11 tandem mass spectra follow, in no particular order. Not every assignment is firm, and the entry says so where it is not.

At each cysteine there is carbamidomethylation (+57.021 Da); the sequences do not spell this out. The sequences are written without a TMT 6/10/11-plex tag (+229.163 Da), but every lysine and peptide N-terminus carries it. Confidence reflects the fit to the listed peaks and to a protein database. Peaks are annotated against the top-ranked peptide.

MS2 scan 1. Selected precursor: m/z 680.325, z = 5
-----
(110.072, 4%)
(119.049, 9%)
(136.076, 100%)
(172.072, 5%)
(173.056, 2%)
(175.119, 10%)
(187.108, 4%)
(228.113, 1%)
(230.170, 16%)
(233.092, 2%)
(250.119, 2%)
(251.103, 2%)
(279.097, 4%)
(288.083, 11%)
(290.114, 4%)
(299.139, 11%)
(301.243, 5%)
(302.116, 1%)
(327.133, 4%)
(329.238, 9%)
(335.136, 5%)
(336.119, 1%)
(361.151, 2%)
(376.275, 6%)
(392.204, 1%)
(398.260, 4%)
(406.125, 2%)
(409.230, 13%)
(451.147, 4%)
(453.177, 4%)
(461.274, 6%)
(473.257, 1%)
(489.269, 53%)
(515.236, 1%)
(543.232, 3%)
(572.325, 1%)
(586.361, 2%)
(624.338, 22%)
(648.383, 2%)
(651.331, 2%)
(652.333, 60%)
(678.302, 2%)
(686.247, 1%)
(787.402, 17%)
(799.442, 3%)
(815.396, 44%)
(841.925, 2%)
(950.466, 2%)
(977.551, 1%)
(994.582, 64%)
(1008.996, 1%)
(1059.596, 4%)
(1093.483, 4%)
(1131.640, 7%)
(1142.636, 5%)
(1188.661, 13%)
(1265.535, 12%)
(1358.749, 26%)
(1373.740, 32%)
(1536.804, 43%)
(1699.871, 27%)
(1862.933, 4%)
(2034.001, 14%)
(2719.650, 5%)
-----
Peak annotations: 136.08 -> Imm-Y, 994.58 -> y6, 652.33 -> b3, 489.27 -> b2, 815.40 -> b4, 1536.80 -> y11, 1373.74 -> y10, 1699.87 -> y12, 624.34 -> a3, 787.40 -> a4, 230.17 -> intact tag, 2034.00 -> y15, 1188.66 -> y8, 409.23 -> y3, 1265.54 -> b8, 288.08 -> internal-DGD, 299.14 -> internal-YY-CO, 175.12 -> y1, 329.24 -> b1, 1131.64 -> y7, 461.27 -> a2, 335.14 -> internal-GNY, 301.24 -> a1, 172.07 -> internal-GN, 327.13 -> internal-YY, 279.10 -> internal-YD, 110.07 -> Imm-H, 451.15 -> internal-YDGD, 1862.93 -> y13, 1093.48 -> b6, 841.93 -> y12-NH3++, 173.06 -> internal-DG, 251.10 -> internal-YD-CO, 586.36 -> internal-PMK, 392.20 -> y3-NH3, 977.55 -> y6-NH3, 336.12 -> internal-YDG, 1009.00 -> y15-NH3++
Leading candidate: VCYYYDGDVGNYYYGQGHPMKPHR 99%
Monoisotopic mass: 3396.5850 Da

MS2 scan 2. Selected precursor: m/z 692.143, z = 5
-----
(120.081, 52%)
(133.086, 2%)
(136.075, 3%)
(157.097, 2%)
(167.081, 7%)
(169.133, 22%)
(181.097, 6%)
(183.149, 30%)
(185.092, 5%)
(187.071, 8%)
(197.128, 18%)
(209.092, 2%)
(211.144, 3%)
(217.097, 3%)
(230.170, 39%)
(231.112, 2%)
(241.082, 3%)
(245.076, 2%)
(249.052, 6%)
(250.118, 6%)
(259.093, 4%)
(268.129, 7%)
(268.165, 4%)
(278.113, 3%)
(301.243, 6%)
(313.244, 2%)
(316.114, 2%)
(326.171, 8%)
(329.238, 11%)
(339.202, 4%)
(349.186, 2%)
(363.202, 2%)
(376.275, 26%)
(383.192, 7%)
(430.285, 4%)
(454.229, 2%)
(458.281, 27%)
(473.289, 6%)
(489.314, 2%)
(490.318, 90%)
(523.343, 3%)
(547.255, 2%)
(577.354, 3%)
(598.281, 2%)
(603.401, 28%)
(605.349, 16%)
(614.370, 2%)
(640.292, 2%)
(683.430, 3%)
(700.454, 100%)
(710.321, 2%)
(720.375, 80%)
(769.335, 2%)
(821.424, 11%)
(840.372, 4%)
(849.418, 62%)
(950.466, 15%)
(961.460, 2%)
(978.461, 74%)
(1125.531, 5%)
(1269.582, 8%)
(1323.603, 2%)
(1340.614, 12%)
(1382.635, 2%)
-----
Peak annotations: 700.45 -> y4, 490.32 -> y2, 720.38 -> b4, 978.46 -> b6, 849.42 -> b5, 120.08 -> Imm-F, 230.17 -> intact tag, 183.15 -> internal-PI-CO, 603.40 -> y3, 458.28 -> b2, 376.28 -> y1, 169.13 -> internal-PV-CO, 197.13 -> internal-PV, 605.35 -> b3, 950.47 -> a6, 1340.61 -> b10, 821.42 -> a5, 329.24 -> b1, 187.07 -> internal-EG, 1269.58 -> b9, 326.17 -> internal-PVE, 167.08 -> internal-PS-H2O, 383.19 -> internal-PVEG, 301.24 -> a1, 473.29 -> y2-NH3, 1125.53 -> b7, 185.09 -> internal-PS, 259.09 -> internal-EE, 268.17 -> internal-APV, 430.29 -> a2, 683.43 -> y4-NH3, 211.14 -> internal-PI, 577.35 -> a3, 241.08 -> internal-EE-H2O, 316.11 -> internal-GEE, 245.08 -> internal-DE, 454.23 -> internal-PVEGA, 157.10 -> internal-PS-CO
Leading candidate: VEFDEEFSGAPVEGAGEEALT(+79.97)PSVPINK 80%; or VEFDEEFSGAPVEGAGEEALTPS(+79.97)VPINK 5%
Localization is not certain.

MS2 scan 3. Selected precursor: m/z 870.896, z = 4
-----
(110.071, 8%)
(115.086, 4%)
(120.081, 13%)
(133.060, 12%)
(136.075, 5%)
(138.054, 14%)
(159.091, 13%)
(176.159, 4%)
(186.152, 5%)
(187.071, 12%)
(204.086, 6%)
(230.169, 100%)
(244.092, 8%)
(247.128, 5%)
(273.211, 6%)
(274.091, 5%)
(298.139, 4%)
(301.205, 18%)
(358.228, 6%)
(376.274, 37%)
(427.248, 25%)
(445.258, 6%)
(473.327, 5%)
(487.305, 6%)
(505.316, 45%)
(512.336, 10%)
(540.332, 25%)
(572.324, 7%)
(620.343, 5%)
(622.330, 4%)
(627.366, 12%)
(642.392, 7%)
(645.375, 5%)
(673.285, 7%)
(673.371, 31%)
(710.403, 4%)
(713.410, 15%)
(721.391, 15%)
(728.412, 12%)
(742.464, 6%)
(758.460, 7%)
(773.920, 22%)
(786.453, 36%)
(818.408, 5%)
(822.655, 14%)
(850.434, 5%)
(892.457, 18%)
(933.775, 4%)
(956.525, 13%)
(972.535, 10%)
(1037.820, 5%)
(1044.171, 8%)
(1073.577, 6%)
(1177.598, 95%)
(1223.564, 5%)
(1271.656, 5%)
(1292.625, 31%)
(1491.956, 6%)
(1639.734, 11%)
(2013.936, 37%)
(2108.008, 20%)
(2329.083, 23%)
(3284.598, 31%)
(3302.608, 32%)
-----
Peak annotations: 230.17 -> intact tag, 1177.60 -> y8, 505.32 -> y2, 376.27 -> y1, 2013.94 -> y15-H3PO4, 1292.63 -> y9, 540.33 -> b4-H2O, 427.25 -> b3-H2O, 2329.08 -> y18-H3PO4, 301.21 -> b1, 721.39 -> y4, 956.53 -> b8-H3PO4, 120.08 -> Imm-F, 627.37 -> b5-H2O, 728.41 -> b6-H3PO4, 1639.73 -> y12-H3PO4, 358.23 -> b2, 273.21 -> a1, 487.31 -> y2-H2O, 445.26 -> b3, 136.08 -> Imm-Y, 850.43 -> y5, 620.34 -> y3, 1271.66 -> b11-H3PO4, 645.38 -> b5
Leading candidate: AGSIST(+79.97)LDSLDFARYS(+79.97)DDGNRETDEK 85%; or AGSIS(+79.97)TLDSLDFARYS(+79.97)DDGNRETDEK 10%
Localization is not certain.
Monoisotopic mass: 3479.5537 Da

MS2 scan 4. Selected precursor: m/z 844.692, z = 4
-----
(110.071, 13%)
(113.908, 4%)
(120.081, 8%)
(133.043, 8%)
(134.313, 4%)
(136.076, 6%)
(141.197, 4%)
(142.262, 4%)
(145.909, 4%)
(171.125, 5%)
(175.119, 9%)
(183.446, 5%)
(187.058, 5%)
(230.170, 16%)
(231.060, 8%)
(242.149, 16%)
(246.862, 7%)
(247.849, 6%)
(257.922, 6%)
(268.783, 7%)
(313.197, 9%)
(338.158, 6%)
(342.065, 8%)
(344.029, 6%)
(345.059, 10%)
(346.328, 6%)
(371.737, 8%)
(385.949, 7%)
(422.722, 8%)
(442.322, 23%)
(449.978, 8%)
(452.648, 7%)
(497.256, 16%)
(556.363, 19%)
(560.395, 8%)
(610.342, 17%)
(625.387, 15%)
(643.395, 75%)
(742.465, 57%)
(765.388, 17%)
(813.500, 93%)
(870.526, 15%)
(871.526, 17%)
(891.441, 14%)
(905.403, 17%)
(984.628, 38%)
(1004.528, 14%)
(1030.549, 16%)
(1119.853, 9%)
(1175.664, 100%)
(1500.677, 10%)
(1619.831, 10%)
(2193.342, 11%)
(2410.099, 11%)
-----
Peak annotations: 1175.66 -> y10, 813.50 -> b6, 643.40 -> b4, 742.47 -> b5, 442.32 -> b2, 556.36 -> b3, 610.34 -> y5, 1030.55 -> b8, 242.15 -> internal-LQ, 230.17 -> intact tag, 497.26 -> y4, 625.39 -> b4-H2O, 870.53 -> b7, 110.07 -> Imm-H, 1619.83 -> y14, 175.12 -> y1, 133.04 -> Imm-C(cam), 231.06 -> internal-DD
Leading candidate: LVNSVAGCADDALAGLVACNPNLQLLQGHR 90%
Monoisotopic mass: 3374.7390 Da

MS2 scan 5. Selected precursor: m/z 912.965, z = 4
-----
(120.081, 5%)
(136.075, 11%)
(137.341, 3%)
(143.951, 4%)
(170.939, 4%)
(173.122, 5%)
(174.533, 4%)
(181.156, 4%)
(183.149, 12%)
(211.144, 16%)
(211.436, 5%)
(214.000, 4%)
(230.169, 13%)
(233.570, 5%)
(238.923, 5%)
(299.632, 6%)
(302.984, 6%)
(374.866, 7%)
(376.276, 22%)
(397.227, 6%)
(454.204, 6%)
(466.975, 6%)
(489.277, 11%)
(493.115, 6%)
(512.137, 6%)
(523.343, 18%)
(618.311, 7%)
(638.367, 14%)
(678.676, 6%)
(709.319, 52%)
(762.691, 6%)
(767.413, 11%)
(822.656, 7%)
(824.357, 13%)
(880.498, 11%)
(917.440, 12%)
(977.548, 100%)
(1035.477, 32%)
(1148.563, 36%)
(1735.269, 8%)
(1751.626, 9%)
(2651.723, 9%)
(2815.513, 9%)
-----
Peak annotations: 977.55 -> y6, 709.32 -> b4, 1148.56 -> b9, 1035.48 -> b8, 376.28 -> y1, 523.34 -> y2, 211.14 -> internal-IP, 638.37 -> y3, 230.17 -> intact tag, 183.15 -> internal-IP-CO, 767.41 -> y4, 489.28 -> y6++, 880.50 -> y5, 120.08 -> Imm-F
Leading candidate: SMTCPATGIPEDMLTHIGSVASSVPLEDFK 90%
Monoisotopic mass: 3647.8291 Da

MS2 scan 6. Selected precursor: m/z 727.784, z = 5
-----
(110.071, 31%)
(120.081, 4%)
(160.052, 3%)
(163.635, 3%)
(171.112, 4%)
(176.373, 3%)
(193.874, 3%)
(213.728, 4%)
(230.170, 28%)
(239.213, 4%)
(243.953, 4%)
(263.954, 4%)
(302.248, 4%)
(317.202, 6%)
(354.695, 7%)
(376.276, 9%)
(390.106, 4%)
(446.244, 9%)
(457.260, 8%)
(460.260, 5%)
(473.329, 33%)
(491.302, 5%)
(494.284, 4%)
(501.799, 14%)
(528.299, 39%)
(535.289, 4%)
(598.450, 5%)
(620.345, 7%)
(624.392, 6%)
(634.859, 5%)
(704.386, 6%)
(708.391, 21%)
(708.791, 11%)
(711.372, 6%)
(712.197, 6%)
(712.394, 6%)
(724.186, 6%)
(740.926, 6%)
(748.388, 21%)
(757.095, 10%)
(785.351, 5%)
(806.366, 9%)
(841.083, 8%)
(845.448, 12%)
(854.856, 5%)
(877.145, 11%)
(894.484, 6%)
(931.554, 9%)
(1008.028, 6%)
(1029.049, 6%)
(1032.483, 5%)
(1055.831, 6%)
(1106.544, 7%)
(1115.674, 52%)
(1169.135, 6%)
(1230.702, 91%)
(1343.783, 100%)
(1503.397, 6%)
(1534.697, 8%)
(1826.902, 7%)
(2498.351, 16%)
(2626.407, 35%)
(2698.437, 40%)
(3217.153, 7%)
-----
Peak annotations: 1343.78 -> y11, 1230.70 -> y10, 1115.67 -> y9, 2698.44 -> y21, 528.30 -> b4-H3PO4, 473.33 -> y2, 110.07 -> Imm-H, 230.17 -> intact tag, 2498.35 -> y19, 501.80 -> y8++, 931.55 -> y7, 806.37 -> b6-H2O, 376.28 -> y1, 457.26 -> b3-H3PO4, 740.93 -> y12++, 724.19 -> prec-H2O^5, 1029.05 -> b16-H3PO4++, 317.20 -> b1, 494.28 -> y12+++
Leading candidate: SAS(+79.97)APTLAETEKETAEHLDLAGASSRPK 90%
Monoisotopic mass: 3633.8860 Da

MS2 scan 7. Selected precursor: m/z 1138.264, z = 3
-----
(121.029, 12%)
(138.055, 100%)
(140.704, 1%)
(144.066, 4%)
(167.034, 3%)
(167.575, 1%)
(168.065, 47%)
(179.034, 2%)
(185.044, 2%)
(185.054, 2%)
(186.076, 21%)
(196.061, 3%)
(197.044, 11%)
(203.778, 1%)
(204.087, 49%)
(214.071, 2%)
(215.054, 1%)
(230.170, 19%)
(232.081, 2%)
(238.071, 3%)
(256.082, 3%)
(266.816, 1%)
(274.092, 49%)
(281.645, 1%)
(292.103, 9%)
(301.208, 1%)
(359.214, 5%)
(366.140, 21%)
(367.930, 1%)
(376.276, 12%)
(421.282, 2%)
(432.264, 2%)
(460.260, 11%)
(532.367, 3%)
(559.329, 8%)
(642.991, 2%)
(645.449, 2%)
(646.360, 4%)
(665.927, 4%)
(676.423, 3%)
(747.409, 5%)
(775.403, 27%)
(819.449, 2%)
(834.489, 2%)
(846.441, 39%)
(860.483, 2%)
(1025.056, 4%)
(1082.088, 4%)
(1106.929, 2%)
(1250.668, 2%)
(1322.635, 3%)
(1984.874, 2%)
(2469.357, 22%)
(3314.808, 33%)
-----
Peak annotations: 846.44 -> b6, 775.40 -> b5, 2469.36 -> y18-H3PO4, 230.17 -> intact tag, 376.28 -> y1, 460.26 -> b2, 559.33 -> b3, 747.41 -> a5, 359.21 -> b1, 646.36 -> b4, 1025.06 -> y14-H3PO4++, 665.93 -> y8++, 532.37 -> y3, 645.45 -> y4, 421.28 -> internal-PPLL, 432.26 -> a2
Leading candidate: ETVSEAPPLLFS(+79.97)DEEEKEAQLGVK 90%
Monoisotopic mass: 3411.7671 Da

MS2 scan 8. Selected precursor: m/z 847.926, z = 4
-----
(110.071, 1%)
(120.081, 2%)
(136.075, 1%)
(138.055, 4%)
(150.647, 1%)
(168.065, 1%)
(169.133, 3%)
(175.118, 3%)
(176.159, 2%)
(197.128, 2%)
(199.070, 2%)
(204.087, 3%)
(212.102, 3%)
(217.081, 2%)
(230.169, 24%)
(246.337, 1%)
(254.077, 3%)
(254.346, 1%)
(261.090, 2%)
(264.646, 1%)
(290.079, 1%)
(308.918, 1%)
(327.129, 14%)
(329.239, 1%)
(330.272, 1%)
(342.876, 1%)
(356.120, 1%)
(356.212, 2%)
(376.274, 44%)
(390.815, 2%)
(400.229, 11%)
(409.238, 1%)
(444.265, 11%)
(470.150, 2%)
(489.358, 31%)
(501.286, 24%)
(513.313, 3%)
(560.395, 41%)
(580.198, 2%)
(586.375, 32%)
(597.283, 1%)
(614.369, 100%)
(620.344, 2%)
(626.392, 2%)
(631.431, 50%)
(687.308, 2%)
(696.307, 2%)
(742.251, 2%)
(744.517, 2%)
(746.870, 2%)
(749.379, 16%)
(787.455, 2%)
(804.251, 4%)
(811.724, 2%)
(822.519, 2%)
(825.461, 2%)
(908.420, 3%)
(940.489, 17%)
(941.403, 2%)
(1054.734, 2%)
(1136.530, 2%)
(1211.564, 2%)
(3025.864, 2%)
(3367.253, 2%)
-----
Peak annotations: 614.37 -> b4, 631.43 -> y4, 376.27 -> y1, 560.40 -> y3, 586.38 -> a4, 489.36 -> y2, 230.17 -> intact tag, 501.29 -> b3, 940.49 -> b7, 327.13 -> internal-PND, 444.27 -> b2, 212.10 -> internal-PN, 825.46 -> b6, 199.07 -> internal-SE-H2O, 1211.56 -> b10-H3PO4, 217.08 -> internal-SE, 744.52 -> y5, 261.09 -> internal-EM, 329.24 -> b1
Leading candidate: VDGIPNDSS(+79.97)DSEMEDKTTANLAALK 30%; or VDGIPNDS(+79.97)SDSEMEDKTTANLAALK 25%; or VDGIPNDSSDSEMEDKTT(+79.97)ANLAALK 15%; or VDGIPNDSSDS(+79.97)EMEDKTTANLAALK 15%
Localization is not certain.

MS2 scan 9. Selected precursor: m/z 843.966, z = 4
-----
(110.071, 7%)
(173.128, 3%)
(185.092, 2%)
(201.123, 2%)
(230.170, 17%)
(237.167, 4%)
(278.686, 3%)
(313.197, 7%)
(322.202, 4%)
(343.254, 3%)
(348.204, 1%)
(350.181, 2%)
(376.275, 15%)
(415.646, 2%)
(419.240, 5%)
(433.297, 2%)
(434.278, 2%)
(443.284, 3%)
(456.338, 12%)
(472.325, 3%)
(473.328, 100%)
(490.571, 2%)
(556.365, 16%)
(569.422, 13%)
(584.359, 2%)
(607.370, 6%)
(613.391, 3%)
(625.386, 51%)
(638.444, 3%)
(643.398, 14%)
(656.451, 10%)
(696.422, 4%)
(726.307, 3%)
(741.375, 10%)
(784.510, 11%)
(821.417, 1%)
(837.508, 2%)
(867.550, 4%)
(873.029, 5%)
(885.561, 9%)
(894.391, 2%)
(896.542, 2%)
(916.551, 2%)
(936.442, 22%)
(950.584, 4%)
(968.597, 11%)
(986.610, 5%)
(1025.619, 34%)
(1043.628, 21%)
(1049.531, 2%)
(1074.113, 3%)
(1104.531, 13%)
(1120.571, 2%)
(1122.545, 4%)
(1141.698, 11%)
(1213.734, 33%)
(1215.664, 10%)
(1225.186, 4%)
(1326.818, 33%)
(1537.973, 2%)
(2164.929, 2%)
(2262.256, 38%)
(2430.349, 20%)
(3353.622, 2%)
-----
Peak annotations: 473.33 -> y2, 2262.26 -> b20, 1025.62 -> b8-H2O, 1213.73 -> b10, 1326.82 -> b11, 1043.63 -> b8, 2430.35 -> b22-H2O, 230.17 -> intact tag, 556.37 -> y3-H3PO4, 376.28 -> y1, 643.40 -> y4-H3PO4, 569.42 -> b3, 456.34 -> b2, 784.51 -> b5, 968.60 -> b7-H2O, 656.45 -> b4, 1215.66 -> b22-H2O++, 741.38 -> y4, 885.56 -> b6, 110.07 -> Imm-H, 986.61 -> b7, 419.24 -> internal-PLHA, 873.03 -> b15++, 237.17 -> y2++, 867.55 -> b6-H2O, 322.20 -> y4-H3PO4++, 638.44 -> b4-H2O, 173.13 -> internal-LS-CO, 278.69 -> y3-H3PO4++, 343.25 -> b1, 1074.11 -> b19++, 837.51 -> b14++, 201.12 -> internal-LS, 916.55 -> b16++, 348.20 -> internal-PLH
Leading candidate: ILLSQTTGVAIPLHASSLDDVSLAST(+79.97)PK 99%
Monoisotopic mass: 3371.8359 Da

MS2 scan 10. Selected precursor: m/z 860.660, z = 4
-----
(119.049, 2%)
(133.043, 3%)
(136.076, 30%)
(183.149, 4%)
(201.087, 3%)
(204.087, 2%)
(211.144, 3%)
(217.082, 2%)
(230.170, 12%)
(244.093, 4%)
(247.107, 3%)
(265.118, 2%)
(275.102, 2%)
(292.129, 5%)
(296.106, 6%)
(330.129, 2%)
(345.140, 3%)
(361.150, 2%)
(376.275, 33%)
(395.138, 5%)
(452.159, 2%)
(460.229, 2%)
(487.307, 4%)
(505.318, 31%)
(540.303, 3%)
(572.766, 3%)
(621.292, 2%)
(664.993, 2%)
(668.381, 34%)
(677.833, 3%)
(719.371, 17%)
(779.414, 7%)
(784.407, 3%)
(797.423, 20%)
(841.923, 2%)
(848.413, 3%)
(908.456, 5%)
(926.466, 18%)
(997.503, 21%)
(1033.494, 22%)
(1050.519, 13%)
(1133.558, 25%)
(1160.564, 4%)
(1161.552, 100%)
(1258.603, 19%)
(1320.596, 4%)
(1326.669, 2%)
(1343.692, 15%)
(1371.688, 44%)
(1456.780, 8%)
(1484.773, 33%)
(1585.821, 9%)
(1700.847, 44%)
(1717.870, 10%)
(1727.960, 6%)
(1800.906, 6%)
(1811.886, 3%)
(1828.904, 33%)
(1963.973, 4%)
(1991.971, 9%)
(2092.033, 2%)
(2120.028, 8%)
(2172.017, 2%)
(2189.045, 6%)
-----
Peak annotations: 1161.55 -> b8, 1700.85 -> b13, 1371.69 -> b10, 668.38 -> y3, 1828.90 -> b14, 376.28 -> y1, 1484.77 -> b11, 505.32 -> y2, 136.08 -> Imm-Y, 1133.56 -> a8, 1033.49 -> b7, 997.50 -> y6, 797.42 -> y4, 1258.60 -> b9, 926.47 -> y5, 719.37 -> b4, 1343.69 -> a10, 230.17 -> intact tag, 1991.97 -> b15, 1585.82 -> b12, 2120.03 -> b16, 1456.78 -> a11, 779.41 -> y4-H2O, 1800.91 -> a14, 292.13 -> internal-QY, 395.14 -> internal-CYA, 908.46 -> y5-H2O, 487.31 -> y2-H2O, 1320.60 -> y8, 183.15 -> internal-PL-CO, 244.09 -> internal-DQ, 1160.56 -> y7, 1963.97 -> a15, 211.14 -> internal-PL, 677.83 -> b10-NH3++, 201.09 -> internal-EA, 133.04 -> Imm-C(cam), 784.41 -> b12-H2O++, 572.77 -> b8-NH3++, 540.30 -> internal-PLLTD, 1811.89 -> b14-NH3, 345.14 -> internal-TDQ, 848.41 -> b5, 452.16 -> internal-YQC, 2092.03 -> a16, 621.29 -> b9-NH3++, 217.08 -> internal-TD, 460.23 -> b6++, 841.92 -> b13-H2O++, 330.13 -> internal-AEE
Leading candidate: RSMDEANQPLLTDQYQCYAEEYEK 99%
Monoisotopic mass: 3438.6114 Da

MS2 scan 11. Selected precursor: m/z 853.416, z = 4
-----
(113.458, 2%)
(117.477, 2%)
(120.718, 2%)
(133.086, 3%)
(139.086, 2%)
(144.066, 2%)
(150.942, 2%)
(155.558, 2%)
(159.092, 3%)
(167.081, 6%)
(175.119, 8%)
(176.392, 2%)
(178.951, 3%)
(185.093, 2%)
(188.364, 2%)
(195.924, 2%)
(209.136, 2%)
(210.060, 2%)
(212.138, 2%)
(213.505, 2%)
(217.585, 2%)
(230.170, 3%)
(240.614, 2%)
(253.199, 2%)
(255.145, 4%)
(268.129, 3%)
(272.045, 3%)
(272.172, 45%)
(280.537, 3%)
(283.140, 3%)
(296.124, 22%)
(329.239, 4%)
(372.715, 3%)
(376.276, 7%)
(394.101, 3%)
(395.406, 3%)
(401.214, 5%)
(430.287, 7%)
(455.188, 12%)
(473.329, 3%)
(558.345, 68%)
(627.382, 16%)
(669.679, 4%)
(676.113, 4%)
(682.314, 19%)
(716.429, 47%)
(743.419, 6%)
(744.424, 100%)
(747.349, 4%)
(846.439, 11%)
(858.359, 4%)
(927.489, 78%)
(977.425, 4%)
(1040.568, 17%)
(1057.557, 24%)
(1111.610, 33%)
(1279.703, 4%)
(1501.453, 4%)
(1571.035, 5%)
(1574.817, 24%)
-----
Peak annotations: 744.42 -> b5, 927.49 -> y8, 558.35 -> b4, 716.43 -> a5, 272.17 -> y2, 1111.61 -> y10, 1057.56 -> b8, 1574.82 -> y15-H3PO4, 1040.57 -> y9, 627.38 -> y5, 455.19 -> internal-PGQGD, 175.12 -> y1, 430.29 -> b2, 167.08 -> internal-PS-H2O, 401.21 -> y3, 329.24 -> b1, 1279.70 -> y12, 255.15 -> y2-NH3, 473.33 -> a3, 159.09 -> Imm-W, 394.10 -> internal-PES(+79.97), 283.14 -> internal-PGQ, 230.17 -> intact tag, 185.09 -> internal-PS
Leading candidate: VTAGWPSEPGQGDLNPES(+79.97)PAALGQDLLEPR 90%
Monoisotopic mass: 3409.6394 Da

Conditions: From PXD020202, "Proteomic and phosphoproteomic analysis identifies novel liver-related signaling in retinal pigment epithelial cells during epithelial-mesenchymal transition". This sample is of Homo sapiens origin. Protein cleavage by trypsin. Measurements were performed with Q Exactive as the instrument. The software merged each recognised isotope cluster into one peak at charge 1.